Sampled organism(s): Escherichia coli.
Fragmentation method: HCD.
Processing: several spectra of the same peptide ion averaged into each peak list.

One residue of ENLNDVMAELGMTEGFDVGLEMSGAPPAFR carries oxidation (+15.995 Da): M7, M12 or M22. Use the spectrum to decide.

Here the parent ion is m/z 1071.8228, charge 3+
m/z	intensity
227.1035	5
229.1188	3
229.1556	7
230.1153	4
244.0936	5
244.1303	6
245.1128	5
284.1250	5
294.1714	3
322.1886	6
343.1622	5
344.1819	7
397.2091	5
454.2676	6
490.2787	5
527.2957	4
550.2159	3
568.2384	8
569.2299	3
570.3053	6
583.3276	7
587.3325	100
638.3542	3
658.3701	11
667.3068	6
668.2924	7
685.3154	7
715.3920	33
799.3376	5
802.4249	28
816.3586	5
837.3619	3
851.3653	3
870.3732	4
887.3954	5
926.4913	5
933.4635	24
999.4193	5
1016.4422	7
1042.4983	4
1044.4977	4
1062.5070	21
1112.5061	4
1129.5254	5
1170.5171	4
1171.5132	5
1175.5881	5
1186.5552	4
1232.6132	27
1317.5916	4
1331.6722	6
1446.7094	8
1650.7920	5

The assignment to M12 agrees with b8 at 887.3954, b9 at 1016.4422 and b10 at 1129.5254, while the assignment to M7 does not. A fit to y9 at 933.4635, y10 at 1062.5070 and y12 at 1232.6132 is obtained with M12 and not with M22. The modification is placed on M12, which gives ENLNDVMAELGM[+15.9949]TEGFDVGLEMSGAPPAFR.

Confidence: very likely, 95%
Interpreted peaks: 322.1886 is y2, 490.2787 is y4, 587.3325 is y5, 294.1714 is y5 2+, 658.3701 is y6, 715.3920 is y7, 802.4249 is y8, 933.4635 is y9, 1062.5070 is y10, 1175.5881 is y11, 1232.6132 is y12, 1331.6722 is y13, 1446.7094 is y14, 1650.7920 is y16, 244.0936 is b2, 685.3154 is b6, 816.3586 is b7, 887.3954 is b8, 1016.4422 is b9, 1129.5254 is b10, 1186.5552 is b11, 570.3053 is y5-NH3, 1044.4977 is y10-H2O, 568.2384 is b5-H2O, 667.3068 is b6-H2O, 668.2924 is b6-NH3, 799.3376 is b7-NH3, 870.3732 is b8-NH3, 999.4193 is b9-NH3, 1112.5061 is b10-NH3, 343.1622 is LND internal